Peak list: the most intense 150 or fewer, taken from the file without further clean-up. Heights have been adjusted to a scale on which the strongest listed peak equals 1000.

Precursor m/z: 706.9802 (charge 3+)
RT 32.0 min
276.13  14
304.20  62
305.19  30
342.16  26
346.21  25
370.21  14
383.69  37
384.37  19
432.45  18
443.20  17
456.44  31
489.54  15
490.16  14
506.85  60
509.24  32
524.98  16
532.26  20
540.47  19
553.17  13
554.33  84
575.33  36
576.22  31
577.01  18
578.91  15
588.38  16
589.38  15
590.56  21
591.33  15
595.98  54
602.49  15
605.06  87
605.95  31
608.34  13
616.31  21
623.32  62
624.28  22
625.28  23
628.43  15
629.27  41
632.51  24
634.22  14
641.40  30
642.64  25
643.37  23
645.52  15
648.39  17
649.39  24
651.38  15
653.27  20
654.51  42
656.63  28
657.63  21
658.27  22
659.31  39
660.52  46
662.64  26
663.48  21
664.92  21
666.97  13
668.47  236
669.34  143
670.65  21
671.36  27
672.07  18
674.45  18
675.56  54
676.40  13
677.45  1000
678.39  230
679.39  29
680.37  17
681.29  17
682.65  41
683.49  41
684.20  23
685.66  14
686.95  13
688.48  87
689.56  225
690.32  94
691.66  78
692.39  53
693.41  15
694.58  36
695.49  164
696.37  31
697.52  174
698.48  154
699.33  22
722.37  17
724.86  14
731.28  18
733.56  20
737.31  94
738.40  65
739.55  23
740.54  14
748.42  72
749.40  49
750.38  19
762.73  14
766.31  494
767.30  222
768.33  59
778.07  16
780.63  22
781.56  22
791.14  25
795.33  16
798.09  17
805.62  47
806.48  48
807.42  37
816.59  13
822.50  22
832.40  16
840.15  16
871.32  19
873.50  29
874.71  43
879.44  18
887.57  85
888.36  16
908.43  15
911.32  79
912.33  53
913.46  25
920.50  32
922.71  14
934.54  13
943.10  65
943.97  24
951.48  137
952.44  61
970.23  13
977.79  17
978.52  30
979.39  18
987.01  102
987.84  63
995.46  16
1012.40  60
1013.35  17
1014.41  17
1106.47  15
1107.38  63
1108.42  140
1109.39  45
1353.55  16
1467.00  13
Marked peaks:
346.21 → y3
509.24 → y4
623.32 → y5
737.31 → y6
911.32 → y7
1012.40 → y8
677.45 → y11^2+
766.31 → b7
1107.38 → b10
605.06 → b11^2+
887.57 → b15^2+
951.48 → b16^2+
987.01 → b17^2+
668.47 → y11-H2O^2+
554.33 → b10^2+ or y14^3+
624.28 → y5 isotope
767.30 → b7 isotope
912.33 → y7 isotope
1013.35 → y8 isotope
Top candidate: YAHSHGIPDETC[+71.0371]NNYQAK
Match probability: 0.90
Could also be: n/a
Backbone bonds with an ion: 9 of 17
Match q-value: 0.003
Observed mass: 2117.919 Da

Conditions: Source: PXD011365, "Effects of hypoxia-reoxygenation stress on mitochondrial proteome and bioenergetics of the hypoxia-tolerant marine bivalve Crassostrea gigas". The origin of the sample is Magallana gigas. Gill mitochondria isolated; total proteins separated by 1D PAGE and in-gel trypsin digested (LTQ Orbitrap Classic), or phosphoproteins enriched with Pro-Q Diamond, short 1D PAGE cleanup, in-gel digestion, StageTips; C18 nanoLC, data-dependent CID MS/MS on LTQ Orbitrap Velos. Experimental condition: material: gill mitochondria; extract: phosphoprotein-enriched mitochondrial proteins. The peptides result from digestion with trypsin. Fragmentation mode: CID. Fragment masses are of low resolution, good to about 0.5 m/z.